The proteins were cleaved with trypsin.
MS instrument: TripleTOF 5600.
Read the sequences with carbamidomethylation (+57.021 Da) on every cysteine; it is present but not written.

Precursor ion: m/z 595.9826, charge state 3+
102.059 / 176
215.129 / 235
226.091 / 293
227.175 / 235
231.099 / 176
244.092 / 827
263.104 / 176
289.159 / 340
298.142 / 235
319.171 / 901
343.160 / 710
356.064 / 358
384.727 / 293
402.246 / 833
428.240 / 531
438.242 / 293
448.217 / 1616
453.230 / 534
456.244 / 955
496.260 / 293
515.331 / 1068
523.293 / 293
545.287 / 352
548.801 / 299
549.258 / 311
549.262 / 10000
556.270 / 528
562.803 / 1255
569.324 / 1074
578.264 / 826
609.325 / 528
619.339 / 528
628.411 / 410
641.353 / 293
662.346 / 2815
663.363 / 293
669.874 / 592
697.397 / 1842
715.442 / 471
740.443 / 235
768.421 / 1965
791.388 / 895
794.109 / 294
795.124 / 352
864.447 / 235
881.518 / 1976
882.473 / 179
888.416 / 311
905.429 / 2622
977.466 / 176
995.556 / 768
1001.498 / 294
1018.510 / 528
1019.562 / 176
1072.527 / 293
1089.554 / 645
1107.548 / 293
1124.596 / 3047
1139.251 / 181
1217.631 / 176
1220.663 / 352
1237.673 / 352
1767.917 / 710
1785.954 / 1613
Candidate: LGGDLLQALNEITESGR
Confidence: 99%
Modifications: none
Formula: C75H128N22O28
Calculated mass: 1784.9268 Da
Precursor mass error: -0.5 ppm
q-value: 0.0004
Order not fixed by the main ion series: L1-D4, S15-R17
Marked peaks: 319.171 = y_3, 448.217 = y_4, 549.262 = y_5, 662.346 = y_6, 791.388 = y_7, 905.429 = y_8, 1018.510 = y_9, 1089.554 = y_10, 545.287 = y_10²⁺, 1217.631 = y_11, 343.160 = b_4, 456.244 = b_5, 569.324 = b_6, 697.397 = b_7, 768.421 = b_8, 881.518 = b_9, 995.556 = b_10, 1124.596 = b_11, 1237.673 = b_12, 888.416 = y_8-NH3, 1001.498 = y_9-NH3, 1072.527 = y_10-NH3, 438.242 = b_5-H2O, 1107.548 = b_11-NH3, 1220.663 = b_12-NH3, 227.175 = int LL, 231.099 = int TE, 244.092 = int NE